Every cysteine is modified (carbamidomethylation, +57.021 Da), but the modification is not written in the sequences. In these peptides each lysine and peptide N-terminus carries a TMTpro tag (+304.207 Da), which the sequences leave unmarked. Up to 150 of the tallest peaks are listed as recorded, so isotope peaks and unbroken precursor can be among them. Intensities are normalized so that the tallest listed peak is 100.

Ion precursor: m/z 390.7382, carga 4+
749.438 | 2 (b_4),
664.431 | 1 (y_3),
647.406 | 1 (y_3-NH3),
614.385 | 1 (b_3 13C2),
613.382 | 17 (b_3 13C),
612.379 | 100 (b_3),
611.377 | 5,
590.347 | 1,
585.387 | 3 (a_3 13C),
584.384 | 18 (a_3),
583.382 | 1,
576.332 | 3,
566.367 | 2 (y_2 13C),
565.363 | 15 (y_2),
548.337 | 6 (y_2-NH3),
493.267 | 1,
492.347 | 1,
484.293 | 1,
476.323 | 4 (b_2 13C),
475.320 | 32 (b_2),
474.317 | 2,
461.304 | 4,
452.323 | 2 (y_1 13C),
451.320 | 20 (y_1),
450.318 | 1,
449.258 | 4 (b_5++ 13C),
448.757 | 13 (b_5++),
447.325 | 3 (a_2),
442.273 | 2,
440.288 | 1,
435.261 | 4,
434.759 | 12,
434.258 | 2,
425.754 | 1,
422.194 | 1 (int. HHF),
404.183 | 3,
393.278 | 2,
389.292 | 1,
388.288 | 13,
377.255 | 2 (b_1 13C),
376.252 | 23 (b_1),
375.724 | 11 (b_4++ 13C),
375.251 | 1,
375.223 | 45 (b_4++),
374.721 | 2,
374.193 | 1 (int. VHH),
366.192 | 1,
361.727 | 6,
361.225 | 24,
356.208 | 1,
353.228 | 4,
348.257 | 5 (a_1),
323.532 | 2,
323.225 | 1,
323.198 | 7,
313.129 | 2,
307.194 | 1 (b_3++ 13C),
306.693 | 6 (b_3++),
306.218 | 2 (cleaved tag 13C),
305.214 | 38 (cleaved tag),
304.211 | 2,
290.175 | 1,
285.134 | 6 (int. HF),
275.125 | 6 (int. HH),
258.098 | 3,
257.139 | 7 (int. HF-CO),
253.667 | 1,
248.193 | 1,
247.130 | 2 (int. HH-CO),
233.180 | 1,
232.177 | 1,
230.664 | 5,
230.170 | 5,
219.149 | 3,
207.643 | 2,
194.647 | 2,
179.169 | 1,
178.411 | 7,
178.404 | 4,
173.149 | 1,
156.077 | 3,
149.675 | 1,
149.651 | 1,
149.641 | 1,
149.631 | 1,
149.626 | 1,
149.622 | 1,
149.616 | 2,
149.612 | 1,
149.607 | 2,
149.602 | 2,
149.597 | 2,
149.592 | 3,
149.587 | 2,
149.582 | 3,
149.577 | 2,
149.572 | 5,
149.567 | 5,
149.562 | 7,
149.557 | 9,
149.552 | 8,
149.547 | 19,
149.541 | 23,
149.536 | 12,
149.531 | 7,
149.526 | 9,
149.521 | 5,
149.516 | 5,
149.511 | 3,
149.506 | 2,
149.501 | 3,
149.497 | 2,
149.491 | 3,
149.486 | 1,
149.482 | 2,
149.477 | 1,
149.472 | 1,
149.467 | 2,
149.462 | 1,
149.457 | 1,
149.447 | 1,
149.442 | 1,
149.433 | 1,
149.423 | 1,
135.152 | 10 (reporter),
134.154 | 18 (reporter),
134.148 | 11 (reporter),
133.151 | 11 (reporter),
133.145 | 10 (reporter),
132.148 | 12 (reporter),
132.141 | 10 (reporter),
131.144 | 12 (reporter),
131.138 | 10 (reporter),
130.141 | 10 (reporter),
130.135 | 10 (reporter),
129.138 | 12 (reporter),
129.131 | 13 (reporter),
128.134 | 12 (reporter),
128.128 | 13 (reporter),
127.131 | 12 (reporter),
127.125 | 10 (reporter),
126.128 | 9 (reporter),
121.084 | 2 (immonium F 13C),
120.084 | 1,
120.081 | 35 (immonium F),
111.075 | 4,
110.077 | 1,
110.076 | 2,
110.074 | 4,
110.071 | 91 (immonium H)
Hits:
1. AVHHFVNK 99%
Modified residues: only the fixed ones
Chemical formula: C60[13C]14H116N16[15N]4O16
Mass error: +0.5 ppm
Matched intensity: 69%
Bond coverage: 7 of 7
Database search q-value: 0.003
Source protein: Pseudouridylate synthase PUS7L (PUS7L, Q9H0K6)
Observed mass: 1558.924 Da
Order not fixed by the main ion series: none

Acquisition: Sample source (organism): Homo sapiens. Sample details: strain: HCT116; material: cell lysate; extract: soluble fraction after 48-58 °C heat gradient; multiplexed treatments: water control, O-acetyl-ADP-ribose, ADP-ribose, nicotinamide, NAD, AMP (1 mM each). The peptides come from proteins digested with trypsin. Acquisition details: instrument Orbitrap Fusion Lumos, fragmentation HCD.